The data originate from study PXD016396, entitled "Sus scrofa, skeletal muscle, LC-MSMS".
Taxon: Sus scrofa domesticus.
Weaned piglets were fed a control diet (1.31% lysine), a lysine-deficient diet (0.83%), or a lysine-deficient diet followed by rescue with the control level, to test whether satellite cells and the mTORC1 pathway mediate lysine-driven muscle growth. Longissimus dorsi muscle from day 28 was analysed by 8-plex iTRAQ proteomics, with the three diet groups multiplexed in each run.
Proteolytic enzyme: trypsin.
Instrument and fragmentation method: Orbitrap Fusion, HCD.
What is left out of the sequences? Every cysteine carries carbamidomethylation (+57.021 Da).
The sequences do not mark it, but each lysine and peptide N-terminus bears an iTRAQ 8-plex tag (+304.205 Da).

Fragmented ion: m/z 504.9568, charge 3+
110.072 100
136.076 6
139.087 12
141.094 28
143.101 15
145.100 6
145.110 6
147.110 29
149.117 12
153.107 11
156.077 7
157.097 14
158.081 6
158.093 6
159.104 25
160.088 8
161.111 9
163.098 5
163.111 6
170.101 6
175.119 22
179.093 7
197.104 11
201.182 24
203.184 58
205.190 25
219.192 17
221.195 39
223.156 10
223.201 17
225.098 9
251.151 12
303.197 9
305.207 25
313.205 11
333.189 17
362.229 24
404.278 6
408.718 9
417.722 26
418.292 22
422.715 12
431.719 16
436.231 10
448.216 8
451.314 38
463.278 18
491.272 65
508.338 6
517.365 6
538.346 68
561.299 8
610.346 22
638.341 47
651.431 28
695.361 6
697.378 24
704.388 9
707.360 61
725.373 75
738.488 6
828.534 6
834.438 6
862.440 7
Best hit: GEFSHLSK (secure, 99%)
Formula: C54[13C]14H109N17[15N]2O19
Mass error: -4.7 ppm
Bond coverage: 7 of 7
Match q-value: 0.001
Observed mass: 1511.849 Da
Residues whose order the peaks leave open: none
Fragment annotation:
imm H	110.072
int SH-CO	197.104
int HL-CO	223.156
int SH	225.098
int HL	251.151
b1+	362.229
b5-H2O++	422.715
b5++	431.719
y1+	451.314
a2+	463.278
b2+	491.272
y2+	538.346
a3+	610.346
b3+	638.341
y3+	651.431
a4+	697.378
b4-H2O+	707.360
b4+	725.373
a5+	834.438
b5+	862.440